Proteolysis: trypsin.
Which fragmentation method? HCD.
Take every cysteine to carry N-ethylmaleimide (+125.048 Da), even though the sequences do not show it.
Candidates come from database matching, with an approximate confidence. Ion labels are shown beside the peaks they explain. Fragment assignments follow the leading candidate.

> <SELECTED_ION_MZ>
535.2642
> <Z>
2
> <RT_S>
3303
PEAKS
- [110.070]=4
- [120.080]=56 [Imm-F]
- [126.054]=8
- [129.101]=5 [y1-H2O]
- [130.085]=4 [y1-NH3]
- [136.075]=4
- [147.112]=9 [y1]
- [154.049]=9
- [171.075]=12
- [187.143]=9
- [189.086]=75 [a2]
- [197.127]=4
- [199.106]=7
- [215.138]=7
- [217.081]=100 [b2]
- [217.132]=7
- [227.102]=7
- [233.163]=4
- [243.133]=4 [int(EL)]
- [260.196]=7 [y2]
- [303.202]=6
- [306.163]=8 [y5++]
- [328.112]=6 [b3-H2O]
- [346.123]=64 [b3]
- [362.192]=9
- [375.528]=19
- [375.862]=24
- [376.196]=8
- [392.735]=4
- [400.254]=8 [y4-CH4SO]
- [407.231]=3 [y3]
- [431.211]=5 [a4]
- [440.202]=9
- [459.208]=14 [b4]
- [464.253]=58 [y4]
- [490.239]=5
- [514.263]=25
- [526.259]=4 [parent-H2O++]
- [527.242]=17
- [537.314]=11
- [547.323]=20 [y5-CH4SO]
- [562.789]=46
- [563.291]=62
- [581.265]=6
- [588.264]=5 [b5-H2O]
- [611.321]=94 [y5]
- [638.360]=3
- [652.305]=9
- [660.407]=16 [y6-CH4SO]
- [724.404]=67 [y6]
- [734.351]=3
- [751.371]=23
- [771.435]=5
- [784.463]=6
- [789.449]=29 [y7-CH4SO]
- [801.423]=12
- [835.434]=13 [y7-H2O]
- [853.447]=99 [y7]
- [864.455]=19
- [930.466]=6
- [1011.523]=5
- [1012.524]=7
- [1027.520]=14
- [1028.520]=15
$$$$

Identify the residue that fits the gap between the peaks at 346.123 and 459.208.
They sit 113.085 apart, and that matches leucine or isoleucine (L/I) (residue mass 113.084).

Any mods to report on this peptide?
Yes. Mods: oxidation on M7.

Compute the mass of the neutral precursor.
Multiplying (m/z − 1.00728) by 2 gives a neutral mass of 1068.514 Da.

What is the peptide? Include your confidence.
1. SEELFGM[Oxidation]LK [confident, 99%]
Probable second peptide in the scan: TLEHNGVLFPPEYTPHGVK (4+, m/z 534.53): 215.14: b2 | 303.20: y3 | 537.31: y5 | 638.36: y6 | 652.31: b6 | 751.37: b7 | 801.42: y7 | 864.46: b8 | 930.47: y8 | 1011.52: b9 | 1027.52: y9